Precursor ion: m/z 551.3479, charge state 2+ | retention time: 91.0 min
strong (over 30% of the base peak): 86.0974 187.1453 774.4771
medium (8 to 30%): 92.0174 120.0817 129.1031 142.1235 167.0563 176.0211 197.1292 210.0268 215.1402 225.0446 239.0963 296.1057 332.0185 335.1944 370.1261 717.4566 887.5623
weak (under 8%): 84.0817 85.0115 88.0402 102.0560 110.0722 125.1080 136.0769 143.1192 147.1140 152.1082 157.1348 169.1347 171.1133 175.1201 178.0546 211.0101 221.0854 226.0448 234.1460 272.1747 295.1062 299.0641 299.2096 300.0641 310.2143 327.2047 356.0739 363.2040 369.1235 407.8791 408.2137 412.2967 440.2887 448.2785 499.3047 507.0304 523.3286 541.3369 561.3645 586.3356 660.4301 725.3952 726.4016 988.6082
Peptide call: LTIGGVILTSK (confidence 0.99)
Molecular formula: C50H92N12O15
Calculated mass: 1100.6805 Da
Error: +0.7 ppm
Share of listed intensity explained: 55%
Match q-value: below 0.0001
Precursor neutral mass: 1100.681 Da
Marked peaks: 147.1140: y1; 234.1460: y2; 335.1944: y3; 448.2785: y4; 561.3645: y5; 660.4301: y6; 717.4566: y7; 774.4771: y8; 887.5623: y9; 988.6082: y10; 215.1402: b2; 541.3369: b6; 129.1031: y1-H2O; 197.1292: b2-H2O; 310.2143: b3-H2O; 523.3286: b6-H2O; 187.1453: a2; 143.1192: internal IG-CO; 171.1133: internal IG; 327.2047: internal IGGV; 84.0817: imm(K-NH3); 86.0974: imm(L/I)

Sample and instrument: Proteins were digested with trypsin. The instrument used was Q Exactive.